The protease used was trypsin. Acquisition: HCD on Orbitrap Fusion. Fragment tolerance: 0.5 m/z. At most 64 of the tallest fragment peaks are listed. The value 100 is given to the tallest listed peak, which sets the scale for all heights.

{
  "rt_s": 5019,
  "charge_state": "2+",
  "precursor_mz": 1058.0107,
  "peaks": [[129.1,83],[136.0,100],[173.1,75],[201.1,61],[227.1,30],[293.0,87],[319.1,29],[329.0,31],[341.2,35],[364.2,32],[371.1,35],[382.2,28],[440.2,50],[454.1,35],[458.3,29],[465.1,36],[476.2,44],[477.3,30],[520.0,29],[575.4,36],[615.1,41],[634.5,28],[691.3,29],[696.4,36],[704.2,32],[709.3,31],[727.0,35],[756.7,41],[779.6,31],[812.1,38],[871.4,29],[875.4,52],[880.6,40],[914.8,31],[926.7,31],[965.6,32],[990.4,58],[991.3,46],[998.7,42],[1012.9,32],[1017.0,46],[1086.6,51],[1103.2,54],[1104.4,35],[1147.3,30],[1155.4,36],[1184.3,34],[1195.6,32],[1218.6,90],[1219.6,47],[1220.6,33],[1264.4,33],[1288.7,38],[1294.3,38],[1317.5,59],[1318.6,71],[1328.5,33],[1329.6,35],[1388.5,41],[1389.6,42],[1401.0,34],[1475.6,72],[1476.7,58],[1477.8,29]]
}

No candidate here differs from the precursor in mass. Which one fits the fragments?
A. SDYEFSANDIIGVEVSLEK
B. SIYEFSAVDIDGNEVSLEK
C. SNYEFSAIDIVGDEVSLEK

B
The matched b and y ions number 6 for A, 15 for B and 3 for C.

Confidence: almost certain
Fragment ions: y4 at 476.2 | y5 at 575.4 | y6 at 704.2 | y8 at 875.4 | y9 at 990.4 | y10 at 1103.2 | y11 at 1218.6 | y12 at 1317.5 | y13 at 1388.5 | y14 at 1475.6 | y15(2+) at 812.1 | b2 at 201.1 | b3 at 364.2 | y4-H2O at 458.3 | b6-H2O at 709.3 | a2 at 173.1 | imm(Y) at 136.0 | y9 isotope at 991.3 | y10 isotope at 1104.4 | y11 isotope at 1219.6 | y13 isotope at 1389.6 | y14 isotope at 1476.7